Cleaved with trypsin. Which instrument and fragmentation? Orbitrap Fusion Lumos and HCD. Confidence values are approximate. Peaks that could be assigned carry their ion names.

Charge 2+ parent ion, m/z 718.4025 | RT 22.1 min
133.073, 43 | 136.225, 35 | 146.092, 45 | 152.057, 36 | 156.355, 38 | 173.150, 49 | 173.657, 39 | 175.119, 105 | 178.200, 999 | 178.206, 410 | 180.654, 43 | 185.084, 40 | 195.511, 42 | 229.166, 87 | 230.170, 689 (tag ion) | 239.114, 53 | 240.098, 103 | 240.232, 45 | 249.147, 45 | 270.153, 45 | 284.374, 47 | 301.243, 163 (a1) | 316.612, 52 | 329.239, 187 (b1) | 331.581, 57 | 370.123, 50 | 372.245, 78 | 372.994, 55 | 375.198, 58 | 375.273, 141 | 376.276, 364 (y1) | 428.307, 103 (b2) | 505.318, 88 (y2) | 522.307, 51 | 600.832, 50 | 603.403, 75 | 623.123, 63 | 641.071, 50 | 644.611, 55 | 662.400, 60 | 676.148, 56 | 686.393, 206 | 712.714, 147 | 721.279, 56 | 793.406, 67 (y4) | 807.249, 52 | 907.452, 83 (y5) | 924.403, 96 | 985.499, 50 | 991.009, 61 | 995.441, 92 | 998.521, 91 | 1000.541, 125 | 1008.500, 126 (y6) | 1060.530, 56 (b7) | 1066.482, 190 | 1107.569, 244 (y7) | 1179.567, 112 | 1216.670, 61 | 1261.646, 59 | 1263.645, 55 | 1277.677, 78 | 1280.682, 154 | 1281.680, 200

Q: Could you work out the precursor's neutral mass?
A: Result 1434.790 Da; calc: (m/z − 1.00728) × 2.

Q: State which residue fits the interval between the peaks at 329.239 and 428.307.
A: Observed 99.068, residue mass 99.068, matched to valine (V).

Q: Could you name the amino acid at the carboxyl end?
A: Lysine (K).

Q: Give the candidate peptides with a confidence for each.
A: (tmt)-VVTNC(cam)QEK(tmt) (0.99)

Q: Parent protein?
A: Unconventional prefoldin RPB5 interactor (Uri1, Q3TLD5), residues 38 to 45.